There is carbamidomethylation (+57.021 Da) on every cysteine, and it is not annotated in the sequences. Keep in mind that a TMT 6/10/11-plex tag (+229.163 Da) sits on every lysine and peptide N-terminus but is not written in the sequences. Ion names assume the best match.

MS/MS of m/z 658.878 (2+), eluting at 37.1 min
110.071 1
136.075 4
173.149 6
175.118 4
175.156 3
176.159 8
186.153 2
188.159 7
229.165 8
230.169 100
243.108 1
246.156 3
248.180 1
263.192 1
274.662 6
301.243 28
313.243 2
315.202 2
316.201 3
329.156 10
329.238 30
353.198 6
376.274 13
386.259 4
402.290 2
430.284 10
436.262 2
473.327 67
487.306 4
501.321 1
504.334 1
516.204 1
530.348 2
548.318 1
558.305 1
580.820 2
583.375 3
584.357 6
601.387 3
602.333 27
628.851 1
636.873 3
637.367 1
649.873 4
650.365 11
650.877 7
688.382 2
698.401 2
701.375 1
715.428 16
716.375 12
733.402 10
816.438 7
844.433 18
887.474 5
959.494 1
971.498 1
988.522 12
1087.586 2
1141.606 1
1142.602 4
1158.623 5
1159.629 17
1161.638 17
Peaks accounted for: y1 +K = 376.274, y2 +P = 473.327, y3 +Q = 601.387, y4 +N = 715.428, y6 +GD = 887.474, y7 +T = 988.522, b1 +V = 329.238, b2 +T = 430.284, b3 +G = 487.306, b4 +D = 602.333, b5 +N = 716.375, b6 +Q = 844.433, y3-18 = 583.375, y3-17 = 584.357, y4-17 = 698.401, y7-17 = 971.498, a1 = 301.243, a2 = 402.290, a5 = 688.382, a6 = 816.438, parent-18^2 = 649.873, parent-17^2 = 650.365, internal-NQ = 243.108, tag ion = 230.169
Possible identities:
1. VTGDNQPK, very high, 99%
Mods: only the fixed ones; Explained intensity: 70%; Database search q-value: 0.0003; Protein: Signal recognition particle subunit SRP72 (Srp72, F8VQC1); Species: Mus musculus; Stretches of unproven order: none

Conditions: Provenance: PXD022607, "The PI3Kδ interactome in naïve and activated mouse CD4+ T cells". The analysed material came from Mus musculus. Sample details: material: CD4+ T cell blasts; extract: streptavidin affinity purification; mixed: p110δ-AviTag vs control pull-down, unstimulated vs TCR-stimulated. Proteins were digested with trypsin. How were the spectra acquired? On Q Exactive Plus, using HCD.